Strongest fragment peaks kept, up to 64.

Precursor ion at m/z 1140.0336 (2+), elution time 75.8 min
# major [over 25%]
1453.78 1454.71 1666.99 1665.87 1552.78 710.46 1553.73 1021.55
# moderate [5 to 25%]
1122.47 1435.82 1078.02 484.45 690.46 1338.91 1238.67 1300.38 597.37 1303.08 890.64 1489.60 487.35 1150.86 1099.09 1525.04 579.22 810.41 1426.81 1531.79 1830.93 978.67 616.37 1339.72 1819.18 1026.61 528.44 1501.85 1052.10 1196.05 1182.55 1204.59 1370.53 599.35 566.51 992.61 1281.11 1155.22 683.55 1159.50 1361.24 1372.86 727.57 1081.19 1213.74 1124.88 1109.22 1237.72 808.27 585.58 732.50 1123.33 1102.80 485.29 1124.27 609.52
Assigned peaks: 1453.78: y13, 1454.71: y13 iso1, 1666.99: y15 iso1, 1665.87: y15, 1552.78: y14, 710.46: b7-NH3, 1553.73: y14 iso1, 1021.55: y9, 690.46: y6, 597.37: b6-NH3, 890.64: y8, 1830.93: b17-NH3, 727.57: b7 or y13++, 1237.72: y11
Sequence: QADDAILVDTSEMSIEEVADK
Conf.: highly likely, 90%
PTMs: none
Chemical formula: C94H155N23O40S
Calculated monoisotopic mass: 2278.0522 Da
Cleavages seen: 7 of 20
Organism: Butyrivibrio fibrisolvens

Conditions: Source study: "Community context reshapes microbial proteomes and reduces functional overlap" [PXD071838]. The protease used was trypsin. Tandem mass spectra were obtained by CID. Fragment m/z values are accurate only to about 0.5.